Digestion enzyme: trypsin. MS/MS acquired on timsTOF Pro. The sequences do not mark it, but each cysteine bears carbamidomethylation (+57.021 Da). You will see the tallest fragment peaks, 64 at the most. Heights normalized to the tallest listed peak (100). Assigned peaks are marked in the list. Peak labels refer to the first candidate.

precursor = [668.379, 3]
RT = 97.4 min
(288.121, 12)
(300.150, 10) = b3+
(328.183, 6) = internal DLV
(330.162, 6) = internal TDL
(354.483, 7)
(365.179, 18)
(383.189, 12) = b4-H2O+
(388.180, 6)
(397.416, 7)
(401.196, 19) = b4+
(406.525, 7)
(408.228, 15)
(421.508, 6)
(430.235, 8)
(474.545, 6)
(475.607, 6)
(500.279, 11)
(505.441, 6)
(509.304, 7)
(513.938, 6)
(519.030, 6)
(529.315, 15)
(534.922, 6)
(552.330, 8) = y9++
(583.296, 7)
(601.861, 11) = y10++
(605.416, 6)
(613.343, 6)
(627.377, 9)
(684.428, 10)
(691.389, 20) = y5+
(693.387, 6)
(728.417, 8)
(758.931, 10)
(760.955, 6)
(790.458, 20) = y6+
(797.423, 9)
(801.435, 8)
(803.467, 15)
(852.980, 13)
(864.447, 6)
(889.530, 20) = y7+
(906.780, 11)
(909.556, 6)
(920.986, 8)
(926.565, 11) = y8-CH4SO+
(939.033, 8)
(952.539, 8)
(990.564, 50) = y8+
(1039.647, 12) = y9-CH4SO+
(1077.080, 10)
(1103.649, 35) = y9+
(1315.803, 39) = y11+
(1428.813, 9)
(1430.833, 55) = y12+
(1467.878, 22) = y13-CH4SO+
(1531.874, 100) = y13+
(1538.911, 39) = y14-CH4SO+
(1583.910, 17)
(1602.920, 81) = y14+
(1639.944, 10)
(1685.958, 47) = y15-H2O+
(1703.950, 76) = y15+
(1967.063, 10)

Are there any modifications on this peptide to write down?
Yes, the following: oxidation on M15.

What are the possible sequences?
1) EGITATDLVLTVVQM[Oxidation]LRK - 99%